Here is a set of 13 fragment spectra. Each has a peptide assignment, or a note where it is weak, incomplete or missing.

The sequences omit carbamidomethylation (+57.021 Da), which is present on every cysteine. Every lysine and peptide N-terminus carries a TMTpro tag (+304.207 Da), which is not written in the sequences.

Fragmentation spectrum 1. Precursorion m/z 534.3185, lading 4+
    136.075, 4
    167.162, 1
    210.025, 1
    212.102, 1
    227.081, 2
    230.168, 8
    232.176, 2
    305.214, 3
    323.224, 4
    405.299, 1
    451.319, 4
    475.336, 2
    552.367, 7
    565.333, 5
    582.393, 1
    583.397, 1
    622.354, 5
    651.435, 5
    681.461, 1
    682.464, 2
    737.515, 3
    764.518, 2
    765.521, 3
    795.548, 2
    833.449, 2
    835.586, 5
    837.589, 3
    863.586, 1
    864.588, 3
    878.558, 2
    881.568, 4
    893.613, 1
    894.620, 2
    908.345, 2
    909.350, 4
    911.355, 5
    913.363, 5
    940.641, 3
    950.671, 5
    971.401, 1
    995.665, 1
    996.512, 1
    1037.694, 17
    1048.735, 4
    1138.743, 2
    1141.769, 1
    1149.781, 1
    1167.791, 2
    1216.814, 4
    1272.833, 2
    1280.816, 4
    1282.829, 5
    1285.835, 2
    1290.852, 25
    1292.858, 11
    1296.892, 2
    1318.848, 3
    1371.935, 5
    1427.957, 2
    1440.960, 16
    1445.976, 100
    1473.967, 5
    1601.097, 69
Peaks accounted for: y1 451.319 | y3 940.641 | y4 1037.694 | y5 1138.743 | b2 565.333 | b3 622.354 | b5 833.449 | b6 996.512 | Y immonium 136.075 | cleaved tag 305.214
Rank 1: IM[+15.9949]GPNYTPGKK
Certainty: 90%
Mods: oxidation on M2; Error: +0.5 ppm; Order not shown by the fragments: I1-M2, P4-N5, G9-K10

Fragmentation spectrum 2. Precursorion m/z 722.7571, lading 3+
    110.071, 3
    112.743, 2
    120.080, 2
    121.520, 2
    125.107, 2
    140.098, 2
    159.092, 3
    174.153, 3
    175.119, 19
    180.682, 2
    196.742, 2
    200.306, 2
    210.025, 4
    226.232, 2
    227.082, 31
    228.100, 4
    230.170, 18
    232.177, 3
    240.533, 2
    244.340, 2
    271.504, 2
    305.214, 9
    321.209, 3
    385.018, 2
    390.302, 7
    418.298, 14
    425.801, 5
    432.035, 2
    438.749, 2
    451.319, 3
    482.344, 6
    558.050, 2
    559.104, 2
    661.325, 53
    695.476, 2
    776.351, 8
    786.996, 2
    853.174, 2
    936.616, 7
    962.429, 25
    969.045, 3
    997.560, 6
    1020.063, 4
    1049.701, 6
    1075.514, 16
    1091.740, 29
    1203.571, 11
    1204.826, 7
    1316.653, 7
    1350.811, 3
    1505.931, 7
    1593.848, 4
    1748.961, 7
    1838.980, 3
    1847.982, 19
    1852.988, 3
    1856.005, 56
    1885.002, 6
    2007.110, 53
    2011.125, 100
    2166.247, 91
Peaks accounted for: y1 175.119 | y6 661.325 | y7 776.351 | y8 962.429 | y9 1075.514 | y10 1203.571 | y11 1316.653 | y12 1748.961 | b1 418.298 | b2++ 425.801 | b3++ 482.344 | b4 1091.740 | b5 1204.826 | b7 1505.931 | a1 390.302 | precursor 2166.247 | W immonium 159.092 | cleaved tag 305.214
Rank 1: IKLQIWDTAGQER
Certainty: 90%
Mods: only the fixed ones; Error: +1.9 ppm; Order not shown by the fragments: T8-E12

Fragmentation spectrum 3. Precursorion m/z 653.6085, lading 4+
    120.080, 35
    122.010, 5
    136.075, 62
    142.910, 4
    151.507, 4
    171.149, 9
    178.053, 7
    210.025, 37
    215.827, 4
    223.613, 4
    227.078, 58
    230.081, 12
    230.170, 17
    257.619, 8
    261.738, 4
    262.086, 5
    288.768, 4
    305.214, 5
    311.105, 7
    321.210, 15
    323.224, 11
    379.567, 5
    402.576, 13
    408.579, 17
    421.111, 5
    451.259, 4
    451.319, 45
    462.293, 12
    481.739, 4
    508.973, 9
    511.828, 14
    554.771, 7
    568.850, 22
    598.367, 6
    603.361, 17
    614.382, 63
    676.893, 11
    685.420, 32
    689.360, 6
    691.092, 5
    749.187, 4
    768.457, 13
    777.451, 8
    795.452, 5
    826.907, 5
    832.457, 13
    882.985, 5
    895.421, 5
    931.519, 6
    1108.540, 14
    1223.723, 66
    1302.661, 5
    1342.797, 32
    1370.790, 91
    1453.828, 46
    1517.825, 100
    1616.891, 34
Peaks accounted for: y1 451.319 | y2 614.382 | y3 685.420 | y4 832.457 | b3++ 462.293 | b4++ 511.828 | b5++ 568.850 | b6 1223.723 | b7 1370.790 | b8 1517.825 | b9 1616.891 | y4-CH4SO 768.457 | y5-CH4SO 931.519 | b6-H2O++ 603.361 | b7-H2O++ 676.893 | b8-CH4SO 1453.828 | a7 1342.797 | internal-YM[+15.9949] 311.105 | F immonium 120.080 | Y immonium 136.075 | cleaved tag 305.214
Rank 1: EKGVNSFM[+15.9949]VYM[+15.9949]AYK
Certainty: 99%
Mods: oxidation on M8 and oxidation on M11; Error: +1.6 ppm; Order not shown by the fragments: E1-G3

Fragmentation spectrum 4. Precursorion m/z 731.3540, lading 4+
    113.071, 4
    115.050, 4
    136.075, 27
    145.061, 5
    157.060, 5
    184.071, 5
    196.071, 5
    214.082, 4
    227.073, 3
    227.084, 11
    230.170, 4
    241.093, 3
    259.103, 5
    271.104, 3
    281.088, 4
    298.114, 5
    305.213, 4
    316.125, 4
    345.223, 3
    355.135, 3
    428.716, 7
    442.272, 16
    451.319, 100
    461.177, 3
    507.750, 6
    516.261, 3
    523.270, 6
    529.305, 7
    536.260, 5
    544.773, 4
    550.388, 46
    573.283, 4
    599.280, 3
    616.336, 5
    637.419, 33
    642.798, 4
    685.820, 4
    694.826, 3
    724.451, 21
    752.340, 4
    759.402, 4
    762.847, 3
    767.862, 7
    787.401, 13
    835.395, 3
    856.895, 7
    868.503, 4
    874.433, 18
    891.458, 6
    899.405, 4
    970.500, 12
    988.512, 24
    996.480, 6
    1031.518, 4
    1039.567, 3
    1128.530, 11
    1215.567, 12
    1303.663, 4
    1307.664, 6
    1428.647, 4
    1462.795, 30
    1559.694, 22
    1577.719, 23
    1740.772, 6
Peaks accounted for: y1 451.319 | y2 550.388 | y3 637.419 | y4 724.451 | y6 868.503 | y9 1039.567 | b1 442.272 | b2 529.305 | b3 616.336 | b6 787.401 | b7 874.433 | b7-H2O++ 428.716 | b13-NH3++ 694.826 | a6 759.402 | internal-GG 115.050 | internal-SG 145.061 | internal-SGGG 259.103 | Y immonium 136.075 | cleaved tag 305.213
Rank 1: HSSGGGSRGGSSSGGGYGSGGGGSSSVK
Certainty: 90%
Mods: only the fixed ones; Error: -8.2 ppm; Order not shown by the fragments: R8-S19, G23-S24

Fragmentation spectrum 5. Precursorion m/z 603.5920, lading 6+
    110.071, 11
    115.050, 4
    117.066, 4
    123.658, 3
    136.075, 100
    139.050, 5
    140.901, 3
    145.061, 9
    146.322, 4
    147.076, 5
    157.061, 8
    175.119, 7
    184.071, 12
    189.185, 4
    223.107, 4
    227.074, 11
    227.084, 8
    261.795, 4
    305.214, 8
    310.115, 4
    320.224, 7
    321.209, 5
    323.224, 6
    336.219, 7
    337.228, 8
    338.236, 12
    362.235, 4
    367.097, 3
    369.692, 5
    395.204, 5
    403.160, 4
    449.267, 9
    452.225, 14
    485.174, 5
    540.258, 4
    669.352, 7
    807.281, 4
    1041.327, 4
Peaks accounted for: y1 175.119 | y3 395.204 | y4 452.225 | b1 362.235 | b2 449.267 | b4 669.352 | internal-GG 115.050 | internal-GS-CO 117.066 | internal-GS 145.061 | H immonium 110.071 | Y immonium 136.075 | cleaved tag 305.214
Rank 1: GSYGSGGSSYGSGGGSYGSGGGGGGHGSYGSGSSSGGYR
Certainty: 60%
Could also be: none of these (prob. 40%)

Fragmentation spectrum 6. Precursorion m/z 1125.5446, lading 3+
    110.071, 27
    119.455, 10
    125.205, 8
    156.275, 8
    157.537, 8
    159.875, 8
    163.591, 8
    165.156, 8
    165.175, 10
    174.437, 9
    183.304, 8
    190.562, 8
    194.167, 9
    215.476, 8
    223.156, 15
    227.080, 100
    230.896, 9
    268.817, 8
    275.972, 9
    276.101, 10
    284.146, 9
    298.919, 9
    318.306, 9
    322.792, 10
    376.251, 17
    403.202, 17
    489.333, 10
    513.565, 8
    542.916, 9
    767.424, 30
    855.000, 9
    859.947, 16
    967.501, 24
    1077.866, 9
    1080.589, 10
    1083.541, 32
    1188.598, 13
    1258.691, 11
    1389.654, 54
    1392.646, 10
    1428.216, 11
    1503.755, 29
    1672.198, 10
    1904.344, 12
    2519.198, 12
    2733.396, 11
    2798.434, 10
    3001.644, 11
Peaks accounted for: y3 403.202 | b1 376.251 | b2 489.333 | b4 767.424 | b6 967.501 | b7 1080.589 | y13-CH4SO 1389.654 | H immonium 110.071
Rank 1: ALYDAELSQM[+15.9949]QTHISDTSVVLSM[+15.9949]DNNR
Certainty: 60%
Could also be: none of these (prob. 40%)

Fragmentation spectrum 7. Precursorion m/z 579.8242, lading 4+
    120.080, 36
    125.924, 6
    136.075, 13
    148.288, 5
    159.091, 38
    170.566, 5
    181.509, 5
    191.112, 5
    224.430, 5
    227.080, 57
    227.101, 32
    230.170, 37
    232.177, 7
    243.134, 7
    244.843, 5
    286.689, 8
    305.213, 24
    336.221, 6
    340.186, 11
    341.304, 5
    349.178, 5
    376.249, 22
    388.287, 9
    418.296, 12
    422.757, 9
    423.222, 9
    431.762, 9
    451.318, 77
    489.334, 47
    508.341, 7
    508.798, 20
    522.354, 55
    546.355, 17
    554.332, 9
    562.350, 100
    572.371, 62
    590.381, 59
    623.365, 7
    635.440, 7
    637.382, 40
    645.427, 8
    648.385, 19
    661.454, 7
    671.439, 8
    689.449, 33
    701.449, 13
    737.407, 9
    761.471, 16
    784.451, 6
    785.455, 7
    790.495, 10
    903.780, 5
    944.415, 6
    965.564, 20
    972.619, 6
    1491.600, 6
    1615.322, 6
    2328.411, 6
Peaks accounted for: y1 451.318 | y2 522.354 | y3 637.382 | y4 784.451 | b1 376.249 | b2 489.334 | b3 590.381 | b4 689.449 | b3-H2O 572.371 | b4-H2O 671.439 | a4 661.454 | internal-PE 227.101 | internal-EL 243.134 | internal-PEL 340.186 | F immonium 120.080 | cleaved tag 305.213
Rank 1: ALTVPELTQQM[+15.9949]FDAK
Certainty: 99%
Mods: oxidation on M11; Error: -0.7 ppm; Order not shown by the fragments: P5-M11

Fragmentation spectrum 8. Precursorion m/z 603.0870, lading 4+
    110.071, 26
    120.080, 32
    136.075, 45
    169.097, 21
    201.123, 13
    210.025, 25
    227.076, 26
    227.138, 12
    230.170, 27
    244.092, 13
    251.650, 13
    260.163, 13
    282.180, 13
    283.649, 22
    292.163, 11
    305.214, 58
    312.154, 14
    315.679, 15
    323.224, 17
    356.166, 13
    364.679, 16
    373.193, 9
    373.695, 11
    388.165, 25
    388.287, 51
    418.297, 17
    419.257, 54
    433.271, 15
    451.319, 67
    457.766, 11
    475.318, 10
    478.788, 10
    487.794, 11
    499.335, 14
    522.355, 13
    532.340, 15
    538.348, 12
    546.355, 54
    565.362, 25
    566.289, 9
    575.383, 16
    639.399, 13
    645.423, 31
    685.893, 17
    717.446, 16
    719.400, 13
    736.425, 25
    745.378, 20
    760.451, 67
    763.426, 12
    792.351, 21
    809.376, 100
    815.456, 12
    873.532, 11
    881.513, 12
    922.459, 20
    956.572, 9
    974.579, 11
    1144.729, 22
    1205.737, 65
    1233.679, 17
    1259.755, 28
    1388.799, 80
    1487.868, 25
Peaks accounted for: y1 451.319 | y2 565.362 | y3++ 499.335 | y4 1144.729 | y5 1259.755 | y6 1388.799 | y7 1487.868 | b1 419.257 | b2 566.289 | b4 809.376 | b5 922.459 | y6-H2O++ 685.893 | b4-CH4SO 745.378 | b4-NH3 792.351 | F immonium 120.080 | cleaved tag 305.214
Rank 1: NM[+15.9949]QDLVEDFKNK
Certainty: 99%
Mods: oxidation on M2; Error: -0.1 ppm; Order not shown by the fragments: Q3-D4

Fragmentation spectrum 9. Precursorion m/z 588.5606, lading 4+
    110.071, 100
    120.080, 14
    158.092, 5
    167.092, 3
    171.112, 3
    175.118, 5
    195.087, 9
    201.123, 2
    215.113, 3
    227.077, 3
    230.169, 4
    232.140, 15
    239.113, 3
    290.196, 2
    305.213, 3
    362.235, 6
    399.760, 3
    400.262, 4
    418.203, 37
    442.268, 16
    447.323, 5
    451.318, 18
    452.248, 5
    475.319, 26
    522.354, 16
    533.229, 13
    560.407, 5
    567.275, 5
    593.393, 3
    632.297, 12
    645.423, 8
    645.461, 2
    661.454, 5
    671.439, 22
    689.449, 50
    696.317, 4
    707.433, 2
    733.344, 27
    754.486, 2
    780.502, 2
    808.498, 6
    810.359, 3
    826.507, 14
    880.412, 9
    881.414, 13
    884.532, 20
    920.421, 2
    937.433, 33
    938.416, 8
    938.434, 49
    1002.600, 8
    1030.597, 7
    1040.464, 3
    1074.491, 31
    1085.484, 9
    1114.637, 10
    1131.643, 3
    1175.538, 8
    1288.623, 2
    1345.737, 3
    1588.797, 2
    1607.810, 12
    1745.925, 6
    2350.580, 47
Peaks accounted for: -
Rank 1: no peptide assigned

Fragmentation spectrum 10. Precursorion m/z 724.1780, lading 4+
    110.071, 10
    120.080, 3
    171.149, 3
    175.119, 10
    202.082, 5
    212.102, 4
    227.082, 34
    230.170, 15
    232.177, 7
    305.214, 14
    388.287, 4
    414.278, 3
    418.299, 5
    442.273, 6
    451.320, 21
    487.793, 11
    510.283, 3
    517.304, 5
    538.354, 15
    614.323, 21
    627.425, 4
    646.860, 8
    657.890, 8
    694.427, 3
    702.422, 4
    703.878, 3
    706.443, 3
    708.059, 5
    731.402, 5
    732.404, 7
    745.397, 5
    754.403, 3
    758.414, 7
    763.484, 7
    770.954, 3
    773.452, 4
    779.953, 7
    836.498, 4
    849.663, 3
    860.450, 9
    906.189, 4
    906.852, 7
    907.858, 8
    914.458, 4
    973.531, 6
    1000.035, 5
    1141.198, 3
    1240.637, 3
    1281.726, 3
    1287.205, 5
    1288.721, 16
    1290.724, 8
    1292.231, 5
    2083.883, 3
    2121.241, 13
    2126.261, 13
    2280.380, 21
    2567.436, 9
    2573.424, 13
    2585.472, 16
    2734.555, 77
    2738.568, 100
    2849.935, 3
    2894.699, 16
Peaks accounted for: y1 175.119 | y6 731.402 | y7 860.450 | y8 973.531 | y14 2280.380 | b1 442.273 | b3 614.323 | a1 414.278 | H immonium 110.071 | cleaved tag 305.214
Rank 1: HGDSLKEIKIEISELNR
Certainty: 90%
Mods: only the fixed ones; Error: -0.9 ppm; Order not shown by the fragments: G2-D3, S4-K9, I12-N16

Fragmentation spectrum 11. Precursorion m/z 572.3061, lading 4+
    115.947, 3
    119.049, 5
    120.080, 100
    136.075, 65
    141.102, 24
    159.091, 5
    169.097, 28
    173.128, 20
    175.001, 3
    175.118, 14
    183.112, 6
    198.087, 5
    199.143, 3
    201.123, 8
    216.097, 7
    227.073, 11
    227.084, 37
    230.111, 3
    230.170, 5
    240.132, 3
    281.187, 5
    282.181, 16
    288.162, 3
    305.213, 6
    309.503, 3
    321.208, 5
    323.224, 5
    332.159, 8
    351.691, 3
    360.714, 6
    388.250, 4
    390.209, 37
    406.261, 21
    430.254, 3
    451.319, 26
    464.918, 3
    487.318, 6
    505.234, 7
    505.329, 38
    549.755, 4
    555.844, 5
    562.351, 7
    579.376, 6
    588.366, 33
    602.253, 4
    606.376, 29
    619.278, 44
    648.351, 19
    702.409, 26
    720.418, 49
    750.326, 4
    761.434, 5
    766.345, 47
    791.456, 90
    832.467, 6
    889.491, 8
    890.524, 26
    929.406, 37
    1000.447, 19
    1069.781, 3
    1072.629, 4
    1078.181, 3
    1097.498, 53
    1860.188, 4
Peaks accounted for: y1 175.118 | y3 390.209 | y4 505.234 | y5 619.278 | y6 766.345 | y7 929.406 | y8 1000.447 | y9 1097.498 | b1 406.261 | b2 505.329 | b3 606.376 | b4 720.418 | b5 791.456 | b6 890.524 | y5-NH3 602.253 | b2-H2O 487.318 | b3-H2O 588.366 | b4-H2O 702.409 | b8-H2O 1072.629 | internal-PA-CO 141.102 | internal-PA 169.097 | internal-VT-CO 173.128 | internal-VT-H2O 183.112 | internal-TN-H2O 198.087 | internal-VV 199.143 | internal-VT 201.123 | internal-TN 216.097 | internal-PAY 332.159 | F immonium 120.080 | Y immonium 136.075 | cleaved tag 305.213
Rank 1: TVTNAVVTVPAYFNDSQR
Certainty: 99%
Mods: only the fixed ones; Error: -1.0 ppm; Order not shown by the fragments: V7-V9, S16-Q17

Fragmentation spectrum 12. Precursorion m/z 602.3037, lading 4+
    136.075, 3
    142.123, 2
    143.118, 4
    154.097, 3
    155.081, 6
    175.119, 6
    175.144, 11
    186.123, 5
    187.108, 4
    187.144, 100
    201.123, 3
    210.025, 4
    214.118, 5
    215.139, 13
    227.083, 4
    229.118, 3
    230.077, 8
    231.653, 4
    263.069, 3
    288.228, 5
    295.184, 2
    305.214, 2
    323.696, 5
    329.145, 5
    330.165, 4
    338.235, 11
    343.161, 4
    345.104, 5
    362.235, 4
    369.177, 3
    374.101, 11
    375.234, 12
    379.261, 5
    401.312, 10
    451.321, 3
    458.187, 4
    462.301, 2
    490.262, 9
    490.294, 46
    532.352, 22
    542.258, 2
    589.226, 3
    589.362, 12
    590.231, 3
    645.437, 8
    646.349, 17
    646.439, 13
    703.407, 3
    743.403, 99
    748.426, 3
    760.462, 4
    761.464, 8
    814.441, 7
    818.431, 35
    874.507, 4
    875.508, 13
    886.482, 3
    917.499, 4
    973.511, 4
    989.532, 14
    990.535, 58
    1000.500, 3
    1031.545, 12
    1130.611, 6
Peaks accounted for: y1 175.119 | y3 375.234 | y4 490.262 | y6 646.349 | y7 743.403 | y8 814.441 | y10 1000.500 | b1 362.235 | b2 490.294 | b3 589.362 | b5 703.407 | b6 818.431 | b7 917.499 | b8 1031.545 | b9 1130.611 | a2 462.301 | internal-VGG 214.118 | internal-GGD 230.077 | internal-DVN 329.145 | internal-NVE 343.161 | internal-PGVD 369.177 | cleaved tag 305.214
Rank 1: GQVGGDVNVEM[+15.9949]DAAPGVDLSR
Certainty: 99%
Mods: oxidation on M11; Error: +1.6 ppm; Order not shown by the fragments: E10-M11, D12-A13, G16-V17, L19-S20

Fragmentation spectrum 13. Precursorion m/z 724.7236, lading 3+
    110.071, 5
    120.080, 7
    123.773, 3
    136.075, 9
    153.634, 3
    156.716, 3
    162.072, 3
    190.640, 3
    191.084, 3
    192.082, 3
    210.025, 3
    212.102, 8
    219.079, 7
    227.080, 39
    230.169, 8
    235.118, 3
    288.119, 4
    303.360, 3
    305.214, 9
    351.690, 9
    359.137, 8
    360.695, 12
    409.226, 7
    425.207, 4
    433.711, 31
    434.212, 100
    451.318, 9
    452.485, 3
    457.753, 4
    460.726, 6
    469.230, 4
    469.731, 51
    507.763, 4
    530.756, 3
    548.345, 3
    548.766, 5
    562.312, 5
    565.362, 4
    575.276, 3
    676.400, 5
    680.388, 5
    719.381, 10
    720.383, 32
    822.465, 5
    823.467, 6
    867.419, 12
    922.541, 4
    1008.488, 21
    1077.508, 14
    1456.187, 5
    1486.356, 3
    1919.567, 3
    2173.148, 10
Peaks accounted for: y1 451.318 | y2 565.362 | y3 680.388 | y4++ 409.226 | y5++ 457.753 | b4 822.465 | H immonium 110.071 | F immonium 120.080 | Y immonium 136.075 | cleaved tag 305.214
Rank 1: IEQFVYSSPHDNK
Certainty: 85%
Could also be: none of these (prob. 15%)
Mods: only the fixed ones; Error: -0.8 ppm; Order not shown by the fragments: I1-F4, V5-S8

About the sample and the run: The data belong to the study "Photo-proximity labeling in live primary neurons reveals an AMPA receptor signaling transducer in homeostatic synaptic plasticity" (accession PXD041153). The sample was sourced from Rattus norvegicus. Peptides were produced with trypsin as the protease. Spectrometer: Orbitrap Exploris 480. Processing: isotope clusters collapsed and converted to charge 1; other peaks left as measured.